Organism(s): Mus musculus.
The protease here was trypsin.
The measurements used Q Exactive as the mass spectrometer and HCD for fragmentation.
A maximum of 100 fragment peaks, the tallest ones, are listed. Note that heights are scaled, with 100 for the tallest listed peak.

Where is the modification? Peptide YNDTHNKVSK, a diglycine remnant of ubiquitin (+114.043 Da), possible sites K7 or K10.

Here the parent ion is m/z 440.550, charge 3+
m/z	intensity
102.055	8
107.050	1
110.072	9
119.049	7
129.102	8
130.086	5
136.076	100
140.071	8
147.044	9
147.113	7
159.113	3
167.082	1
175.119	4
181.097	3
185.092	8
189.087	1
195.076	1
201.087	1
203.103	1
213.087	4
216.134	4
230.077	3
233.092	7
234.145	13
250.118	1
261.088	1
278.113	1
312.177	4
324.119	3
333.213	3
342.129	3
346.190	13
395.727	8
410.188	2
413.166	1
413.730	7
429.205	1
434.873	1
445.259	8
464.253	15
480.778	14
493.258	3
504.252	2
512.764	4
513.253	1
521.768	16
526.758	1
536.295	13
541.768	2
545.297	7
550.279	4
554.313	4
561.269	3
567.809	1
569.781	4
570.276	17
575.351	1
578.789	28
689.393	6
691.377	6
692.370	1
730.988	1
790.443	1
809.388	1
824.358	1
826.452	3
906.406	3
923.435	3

Compatible with y1+ at 147.113, y2+ at 234.145 and y3+ at 333.213: K7. Not compatible: K10. K7 is the modified position, so the peptide reads YNDTHNK[GG]VSK.

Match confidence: 0.99
Assigned peaks: 110.072 immonium H | 129.102 y1-H2O+ | 130.086 y1-NH3+ | 136.076 immonium Y | 147.113 y1+ | 216.134 y2-H2O+ | 230.077 int(ND) | 234.145 y2+ | 250.118 a2+ | 261.088 b2-NH3+ | 278.113 b2+ | 333.213 y3+ | 413.730 y6++ | 434.873 parent-NH3+++ | 464.253 y7++ | 512.764 y8-H2O++ | 513.253 y8-NH3++ | 521.768 y8++ | 569.781 y9-H2O++ | 570.276 y9-NH3++ | 575.351 y4+ | 578.789 y9++ | 689.393 y5+ | 826.452 y6+